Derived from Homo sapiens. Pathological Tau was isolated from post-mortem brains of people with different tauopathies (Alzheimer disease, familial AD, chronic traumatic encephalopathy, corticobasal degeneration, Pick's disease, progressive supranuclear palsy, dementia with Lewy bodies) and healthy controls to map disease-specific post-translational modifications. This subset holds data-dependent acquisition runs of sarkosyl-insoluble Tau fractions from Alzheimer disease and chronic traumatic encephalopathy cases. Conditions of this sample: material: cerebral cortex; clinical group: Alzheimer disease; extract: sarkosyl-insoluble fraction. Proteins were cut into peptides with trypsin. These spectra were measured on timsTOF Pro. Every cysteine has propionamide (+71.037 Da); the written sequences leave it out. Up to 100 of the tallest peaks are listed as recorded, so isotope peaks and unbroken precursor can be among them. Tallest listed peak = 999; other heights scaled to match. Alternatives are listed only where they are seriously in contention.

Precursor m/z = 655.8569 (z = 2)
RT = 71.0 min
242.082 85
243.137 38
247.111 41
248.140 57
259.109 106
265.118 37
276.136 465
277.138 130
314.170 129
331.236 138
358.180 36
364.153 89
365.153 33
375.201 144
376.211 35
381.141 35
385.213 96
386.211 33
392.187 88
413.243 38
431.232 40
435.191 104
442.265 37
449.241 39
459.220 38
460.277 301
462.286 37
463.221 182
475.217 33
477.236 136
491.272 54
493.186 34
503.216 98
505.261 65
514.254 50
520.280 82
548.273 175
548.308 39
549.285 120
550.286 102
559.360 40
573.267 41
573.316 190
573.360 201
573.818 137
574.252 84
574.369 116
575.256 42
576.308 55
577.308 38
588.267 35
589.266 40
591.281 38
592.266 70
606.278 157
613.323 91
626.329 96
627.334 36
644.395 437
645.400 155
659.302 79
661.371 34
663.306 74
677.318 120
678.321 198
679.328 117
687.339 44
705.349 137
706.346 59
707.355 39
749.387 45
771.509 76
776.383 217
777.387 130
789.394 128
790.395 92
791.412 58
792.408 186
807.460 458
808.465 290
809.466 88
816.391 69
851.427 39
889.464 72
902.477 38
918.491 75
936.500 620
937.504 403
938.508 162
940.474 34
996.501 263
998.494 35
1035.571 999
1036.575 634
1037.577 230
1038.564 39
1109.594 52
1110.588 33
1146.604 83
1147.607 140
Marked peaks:
331.236,y3 +AIK
460.277,y4 +E
573.360,y5 +I
644.395,y6 +A
807.460,y7 +Y
936.500,y8 +E
1035.571,y9 +V
276.136,b2 +FQ
375.201,b3 +V
851.427,b7
442.265,y4-H2O
918.491,y8-H2O
573.316,y10-H2O²⁺
259.109,b2-NH3
358.180,b3-NH3
248.140,a2
314.170,internal AIE
364.153,internal EYA
463.221,internal VEYA
477.236,internal EYAI
277.138,b2 isotope
365.153,internal EYA isotope
573.818,y10-H2O²⁺ isotope
645.400,y6 isotope
808.465,y7 isotope
809.466,y7 2nd isotope
937.504,y8 isotope
938.508,y8 2nd isotope
1036.575,y9 isotope
1037.577,y9 2nd isotope
Match: FQVEYAIEAIK
Match probability: 0.99
Next best: none found
Chemical formula: C62H95N13O18 | Monoisotopic mass: 1309.6918 Da | Mass error: +5.7 ppm | Matched intensity: 57% | Cleavages seen: 7 of 10 | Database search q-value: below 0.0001 | Protein match: Proteasome subunit alpha type-5 (PSMA5, P28066) | Position in protein: 22-32 | Organism: Homo sapiens | Measured neutral mass: 1309.699 Da | Termini: one end was not made by the enzyme | Order taken from the database: F1-Q2, A9-K11